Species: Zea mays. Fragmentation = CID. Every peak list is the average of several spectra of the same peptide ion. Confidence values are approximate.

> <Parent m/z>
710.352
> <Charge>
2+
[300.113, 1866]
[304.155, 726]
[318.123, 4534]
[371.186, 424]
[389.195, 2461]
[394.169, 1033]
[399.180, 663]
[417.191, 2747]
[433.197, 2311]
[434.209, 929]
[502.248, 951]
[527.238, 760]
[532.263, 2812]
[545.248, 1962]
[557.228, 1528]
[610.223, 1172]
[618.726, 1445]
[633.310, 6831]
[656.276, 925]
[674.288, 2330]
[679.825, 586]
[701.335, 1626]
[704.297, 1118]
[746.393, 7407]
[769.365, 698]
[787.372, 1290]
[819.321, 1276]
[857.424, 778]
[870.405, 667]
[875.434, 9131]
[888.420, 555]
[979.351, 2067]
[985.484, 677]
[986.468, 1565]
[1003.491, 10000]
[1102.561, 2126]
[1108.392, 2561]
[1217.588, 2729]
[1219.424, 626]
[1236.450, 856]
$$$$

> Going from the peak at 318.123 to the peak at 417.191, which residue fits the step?
The spacing of 99.068 matches valine (V), whose residue mass is 99.068.

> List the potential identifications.
TTDVQELTVEER (confident)

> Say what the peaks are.
300.113 = b3-H2O, 304.155 = y2, 318.123 = b3, 371.186 = internal QEL, 389.195 = a4, 399.180 = b4-H2O, 417.191 = b4, 433.197 = y3, 502.248 = y8^2, 527.238 = b5-H2O, 532.263 = y4, 545.248 = b5, 633.310 = y5, 656.276 = b6-H2O, 674.288 = b6, 701.335 = prec-H2O^2, 746.393 = y6, 769.365 = b7-H2O, 787.372 = b7, 857.424 = y7-H2O, 870.405 = b8-H2O, 875.434 = y7, 888.420 = b8, 985.484 = y8-H2O, 986.468 = y8-NH3, 1003.491 = y8, 1102.561 = y9, 1217.588 = y10

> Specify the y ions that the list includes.
y2, y3, y4, y5, y6, y7, y8, y9 and y10.

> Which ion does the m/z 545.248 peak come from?
That's b5 at m/z 545.248, in other words the first 5 residues (TTDVQ), charge 1+.